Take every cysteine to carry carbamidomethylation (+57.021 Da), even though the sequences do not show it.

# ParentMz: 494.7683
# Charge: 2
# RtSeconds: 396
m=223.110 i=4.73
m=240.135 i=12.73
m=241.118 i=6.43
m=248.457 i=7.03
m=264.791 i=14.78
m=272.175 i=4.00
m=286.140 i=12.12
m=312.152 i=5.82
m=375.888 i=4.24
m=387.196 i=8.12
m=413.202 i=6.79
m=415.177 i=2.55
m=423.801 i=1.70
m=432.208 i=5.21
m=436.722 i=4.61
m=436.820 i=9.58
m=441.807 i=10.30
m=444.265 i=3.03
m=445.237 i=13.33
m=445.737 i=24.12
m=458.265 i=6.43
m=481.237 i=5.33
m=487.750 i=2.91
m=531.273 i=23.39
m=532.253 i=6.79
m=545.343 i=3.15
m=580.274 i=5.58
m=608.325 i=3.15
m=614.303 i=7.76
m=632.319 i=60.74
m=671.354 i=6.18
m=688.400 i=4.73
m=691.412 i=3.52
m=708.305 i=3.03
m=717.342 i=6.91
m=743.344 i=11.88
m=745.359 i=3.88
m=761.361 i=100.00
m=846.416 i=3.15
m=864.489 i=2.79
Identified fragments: [(272.18, "y(2)"), (415.18, "y(3)-NH3"), (432.21, "y(3)"), (436.72, "y(7)-NH3^2+"), (445.24, "y(7)^2+"), (458.27, "b(4)"), (531.27, "y(4)"), (614.30, "y(5)-H2O"), (632.32, "y(5)"), (761.36, "y(6)")]
Best candidate: VKETVCPR (prob. 99%)
Modifications: only the fixed ones
Formula: C41H73N13O13S
Theoretical neutral mass: 987.5172 Da
Matched intensity: 53%
Observed mass: 987.522 Da

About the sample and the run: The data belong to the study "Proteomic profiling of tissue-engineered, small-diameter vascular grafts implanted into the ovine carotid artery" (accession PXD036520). The sample originates from Ovis aries. The proteins underwent trypsin digestion. Acquisition instrument: timsTOF Pro.